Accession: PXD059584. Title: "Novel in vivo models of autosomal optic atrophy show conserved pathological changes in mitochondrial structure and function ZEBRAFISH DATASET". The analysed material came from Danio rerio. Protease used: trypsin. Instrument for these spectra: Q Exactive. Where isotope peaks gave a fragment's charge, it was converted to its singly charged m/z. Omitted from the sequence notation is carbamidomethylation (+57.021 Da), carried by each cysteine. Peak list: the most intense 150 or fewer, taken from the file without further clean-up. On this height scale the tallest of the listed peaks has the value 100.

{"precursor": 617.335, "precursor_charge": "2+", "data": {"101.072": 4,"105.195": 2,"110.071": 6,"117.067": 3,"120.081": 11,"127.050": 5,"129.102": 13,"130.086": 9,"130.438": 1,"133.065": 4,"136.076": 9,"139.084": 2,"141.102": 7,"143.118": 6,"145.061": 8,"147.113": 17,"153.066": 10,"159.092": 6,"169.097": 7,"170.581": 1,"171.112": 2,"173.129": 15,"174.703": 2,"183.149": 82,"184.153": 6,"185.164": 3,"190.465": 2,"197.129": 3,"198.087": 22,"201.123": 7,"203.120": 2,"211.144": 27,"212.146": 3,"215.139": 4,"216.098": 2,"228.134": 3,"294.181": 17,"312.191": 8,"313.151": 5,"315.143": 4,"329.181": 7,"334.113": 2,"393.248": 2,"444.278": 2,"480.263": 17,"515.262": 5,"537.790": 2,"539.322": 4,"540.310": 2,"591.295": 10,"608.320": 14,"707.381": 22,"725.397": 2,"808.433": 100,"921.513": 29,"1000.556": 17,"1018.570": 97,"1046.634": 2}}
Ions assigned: 147.113 y1, 294.181 y2, 480.263 y3, 608.320 y4, 707.381 y5, 808.433 y6, 921.513 y7, 1018.570 y8, 145.061 b2, 216.098 b3, 313.151 b4, 129.102 y1-H2O, 130.086 y1-NH3, 591.295 y4-NH3, 1000.556 y8-H2O, 127.050 b2-H2O, 198.087 b3-H2O, 117.067 a2, 141.102 internal AP-CO, 169.097 internal AP, 173.129 internal TV-CO, 183.149 internal PI-CO, 197.129 internal IT-H2O, 201.123 internal TV, 211.144 internal PI, 215.139 internal IT, 228.134 internal VQ, 312.191 internal PIT, 315.143 internal QW, 329.181 internal TVQ, 515.262 internal TVQW, 539.322 internal PITVQ, 725.397 internal PITVQW, 101.072 immonium Q, 120.081 immonium F, 159.092 immonium W, 184.153 internal PI-CO 13C, 212.146 internal PI 13C
Peptide: GSAPITVQWFK - confident
Modified residues: none
Elemental formula: C59H88N14O15
Calculated mass: 1232.6554 Da
Explained intensity: 91%
Bonds covered: 9 of 10
Source protein: Titin isoform X1 (ttn.2, A0AC58GHF7)
Position in protein: 5045-5055
Organism: Danio rerio
Order taken from the database: G1-S2